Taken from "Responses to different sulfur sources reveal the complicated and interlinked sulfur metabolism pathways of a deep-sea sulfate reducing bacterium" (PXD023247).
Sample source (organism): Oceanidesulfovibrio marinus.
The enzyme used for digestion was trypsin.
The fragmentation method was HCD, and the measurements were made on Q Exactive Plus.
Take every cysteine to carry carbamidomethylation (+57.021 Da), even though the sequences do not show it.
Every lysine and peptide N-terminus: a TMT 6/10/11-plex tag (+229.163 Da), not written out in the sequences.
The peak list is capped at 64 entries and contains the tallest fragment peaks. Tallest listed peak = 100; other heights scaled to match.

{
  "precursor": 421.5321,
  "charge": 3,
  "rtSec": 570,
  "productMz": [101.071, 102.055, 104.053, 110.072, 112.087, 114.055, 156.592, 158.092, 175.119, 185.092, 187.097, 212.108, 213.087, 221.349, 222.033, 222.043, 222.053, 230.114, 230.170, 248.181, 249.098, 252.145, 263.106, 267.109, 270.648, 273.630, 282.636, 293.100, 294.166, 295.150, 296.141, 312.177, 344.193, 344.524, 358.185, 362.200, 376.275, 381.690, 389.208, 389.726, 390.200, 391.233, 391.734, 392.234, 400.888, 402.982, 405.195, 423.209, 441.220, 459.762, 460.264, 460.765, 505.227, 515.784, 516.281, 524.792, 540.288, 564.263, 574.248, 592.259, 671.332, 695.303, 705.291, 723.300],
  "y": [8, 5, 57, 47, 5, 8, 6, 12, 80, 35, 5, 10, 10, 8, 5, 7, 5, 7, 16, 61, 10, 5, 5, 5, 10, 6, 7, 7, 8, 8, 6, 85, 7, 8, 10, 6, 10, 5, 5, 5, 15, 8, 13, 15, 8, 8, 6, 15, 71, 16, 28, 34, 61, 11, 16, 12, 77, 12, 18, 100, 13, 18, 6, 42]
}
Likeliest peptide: CDSMVEHR (near certain, 99%)
PTMs: only the fixed ones; Calculated mass: 1261.5746 Da; Error: -0.1 ppm; Share of listed intensity explained: 66%; Backbone bonds with an ion: 7 of 7; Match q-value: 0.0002; Species: Oceanidesulfovibrio marinus; Neutral mass: 1261.574 Da; Order not shown by the fragments: none
Peak assignments: Imm-E at 102.055, Imm-M at 104.053, Imm-H at 110.072, Imm-R-NH3 at 112.087, y2++ at 156.592, y1-NH3 at 158.092, y1 at 175.119, y3-H2O++ at 212.108, intact tag at 230.170, int. EH-H2O at 249.098, int. EH at 267.109, y4++ at 270.648, y2-H2O at 294.166, y2-NH3 at 295.150, y2 at 312.177, b1 at 390.200, y3-H2O at 423.209, y3 at 441.220, b2 at 505.227, y4 at 540.288, a3 at 564.263, b3-H2O at 574.248, b3 at 592.259, y5 at 671.332, a4 at 695.303, b4-H2O at 705.291, b4 at 723.300